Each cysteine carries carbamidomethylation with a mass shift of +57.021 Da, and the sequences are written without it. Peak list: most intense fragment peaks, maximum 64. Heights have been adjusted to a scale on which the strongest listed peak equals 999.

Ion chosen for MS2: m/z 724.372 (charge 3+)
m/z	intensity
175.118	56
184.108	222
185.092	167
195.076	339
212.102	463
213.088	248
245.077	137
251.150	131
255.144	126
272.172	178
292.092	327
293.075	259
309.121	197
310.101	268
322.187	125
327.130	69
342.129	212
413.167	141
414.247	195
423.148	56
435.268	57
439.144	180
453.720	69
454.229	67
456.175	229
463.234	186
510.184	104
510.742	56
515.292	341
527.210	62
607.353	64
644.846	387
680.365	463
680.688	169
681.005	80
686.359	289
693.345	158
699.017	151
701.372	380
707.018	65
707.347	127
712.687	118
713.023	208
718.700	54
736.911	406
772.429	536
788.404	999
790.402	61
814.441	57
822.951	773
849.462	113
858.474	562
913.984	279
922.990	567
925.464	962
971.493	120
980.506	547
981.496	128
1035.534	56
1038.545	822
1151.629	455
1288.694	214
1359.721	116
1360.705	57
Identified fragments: y7 = 788.404, y8 = 925.464, y9 = 1038.545, y15^2 = 822.951, y17^2 = 922.990, y16^2 = 858.474, y18^2 = 980.506, y14^2 = 772.429, y12^2 = 680.365, b2 = 212.102, y10 = 1151.629, y13^2 = 736.911, y11^2 = 644.846, y6 = 701.372, y5 = 515.292, b2-NH3 = 195.076, y19^3 = 686.359, y17-H2O^2 = 913.984, b3-NH3 = 310.101, internal PD = 213.088, b4 = 456.175, a2 = 184.108, y11 = 1288.694, internal PDE = 342.129, b3-H2O = 309.121, y4 = 414.247, y8^2 = 463.234, b4-NH3 = 439.144, y2 = 272.172, internal PD-CO = 185.092, internal PDEA = 413.167, internal DE = 245.077, internal HL = 251.150, y2-NH3 = 255.144, internal LAH = 322.187, y18-H2O^2 = 971.493, y12 = 1359.721, y16-H2O^2 = 849.462, b5-NH3 = 510.184, b3 = 327.130, y8-H2O^2 = 454.229, b5 = 527.210, y15-NH3^2 = 814.441, internal LAHL = 435.268, b10^2 = 510.742, y1 = 175.118, precursor-NH3^3 = 718.700
Leading candidate: NPDEATALAHLLHSWTAAPR
Match confidence: firm, 99%
Modifications: none; Theoretical neutral mass: 2170.0919 Da; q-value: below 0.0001; Organism: Amycolatopsis mediterranei; Residues the ladder does not order: none

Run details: Origin (species): Amycolatopsis mediterranei S699. Recorded for this sample: material: cells. Peptides were produced with trypsin as the protease. The mass spectrometer used for acquisition was Q Exactive.